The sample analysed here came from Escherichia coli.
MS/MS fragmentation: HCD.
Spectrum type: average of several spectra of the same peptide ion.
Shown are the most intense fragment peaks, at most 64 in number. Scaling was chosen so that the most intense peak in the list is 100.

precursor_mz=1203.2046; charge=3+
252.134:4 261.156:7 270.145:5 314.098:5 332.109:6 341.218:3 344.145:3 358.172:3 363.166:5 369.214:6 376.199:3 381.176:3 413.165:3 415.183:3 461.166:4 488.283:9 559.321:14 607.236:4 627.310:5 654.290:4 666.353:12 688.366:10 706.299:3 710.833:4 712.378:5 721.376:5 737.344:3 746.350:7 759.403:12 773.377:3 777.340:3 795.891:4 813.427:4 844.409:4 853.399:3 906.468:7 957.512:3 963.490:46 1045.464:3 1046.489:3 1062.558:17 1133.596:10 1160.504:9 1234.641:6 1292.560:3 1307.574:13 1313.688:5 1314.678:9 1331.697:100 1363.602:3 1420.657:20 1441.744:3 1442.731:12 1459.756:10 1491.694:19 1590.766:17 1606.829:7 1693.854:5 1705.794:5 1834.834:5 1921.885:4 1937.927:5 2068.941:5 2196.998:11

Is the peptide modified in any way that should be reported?
Modified: yes (glutathionylation on C6).

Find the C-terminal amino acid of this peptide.
The residue is lysine (K).

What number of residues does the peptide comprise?
Length: 30 residues.

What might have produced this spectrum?
VNSWTC(gsh)EDFLAVDESFQPTAVGFAEALNNK, almost certain, 99%

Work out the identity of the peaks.
* 1331.697 = y13
* 963.490 = y9
* 1062.558 = y10
* 559.321 = y5
* 759.403 = y7
* 666.353 = y13++
* 1442.731 = y14-NH3
* 1133.596 = y11
* 688.366 = y6
* 1459.756 = y14
* 1314.678 = y13-NH3
* 488.283 = y4
* 906.468 = y8
* 261.156 = y2
* 1606.829 = y15
* 332.109 = internal DES
* 1234.641 = y12
* 369.214 = internal PTAV
* 1693.854 = y16
* 314.098 = internal DES-H2O
* 270.145 = internal PTA
* 721.376 = y14-H2O++
* 1937.927 = y18
* 1313.688 = y13-H2O
* 363.166 = internal SFQ
* 252.134 = internal PTA-H2O
* 1441.744 = y14-H2O
* 358.172 = y3-NH3
* 344.145 = internal VDE
* 415.183 = internal AVDE

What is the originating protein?
Acid stress chaperone HdeA (hdeA, P0AES9), residues 34 to 63.

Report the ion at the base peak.
m/z 1331.697 represents y13, namely the last 13 residues (PTAVGFAEALNNK), charge 1+.

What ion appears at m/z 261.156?
The annotation at m/z 261.156 is y2, which stands for the last 2 residues (NK), charge 1+.

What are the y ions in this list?
y2, y4, y5, y6, y7, y8, y9, y10, y11, y12, y13, y14, y15, y16 and y18.